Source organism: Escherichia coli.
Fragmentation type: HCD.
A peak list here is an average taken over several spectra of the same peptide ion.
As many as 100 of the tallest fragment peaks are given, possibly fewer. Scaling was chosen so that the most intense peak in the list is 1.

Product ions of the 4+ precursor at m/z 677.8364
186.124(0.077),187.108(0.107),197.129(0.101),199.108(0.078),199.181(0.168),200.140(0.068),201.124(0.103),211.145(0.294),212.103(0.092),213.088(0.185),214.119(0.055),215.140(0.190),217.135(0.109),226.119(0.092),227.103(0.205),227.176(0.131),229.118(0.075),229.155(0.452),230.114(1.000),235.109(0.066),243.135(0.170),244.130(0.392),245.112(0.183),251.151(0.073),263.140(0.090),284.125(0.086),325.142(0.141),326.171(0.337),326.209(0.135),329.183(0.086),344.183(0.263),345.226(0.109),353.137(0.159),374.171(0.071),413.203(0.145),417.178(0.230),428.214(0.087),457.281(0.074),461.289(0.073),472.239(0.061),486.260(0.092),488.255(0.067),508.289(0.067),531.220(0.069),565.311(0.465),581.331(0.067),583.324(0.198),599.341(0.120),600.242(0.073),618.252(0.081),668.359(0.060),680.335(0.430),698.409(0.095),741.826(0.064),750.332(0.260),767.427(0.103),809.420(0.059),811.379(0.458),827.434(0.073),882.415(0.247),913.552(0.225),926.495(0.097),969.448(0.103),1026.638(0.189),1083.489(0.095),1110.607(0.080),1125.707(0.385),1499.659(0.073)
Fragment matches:
199.181  a2
227.176  b2
326.171  internal PLD
345.226  y3
413.203  internal SPLD
417.178  internal PGFD
508.289  y4
531.220  internal PGFDN
565.311  y5
581.331  b6-H2O
599.341  b6
618.252  internal PGFDNS
680.335  y6
698.409  b7
741.826  y14-NH3^2
750.332  y14^2
767.427  b8-H2O
811.379  y7
882.415  y8
969.448  y9
1083.489  y10
1110.607  b11
1499.659  y14
Top candidate: ILASDVVSPLDVPGFDNSAMDGYAVR (prob. 99%)
Mods: none | Elemental formula: C119H186N30O40S | Monoisotopic mass: 2707.3163 Da | Bond coverage: 13 of 25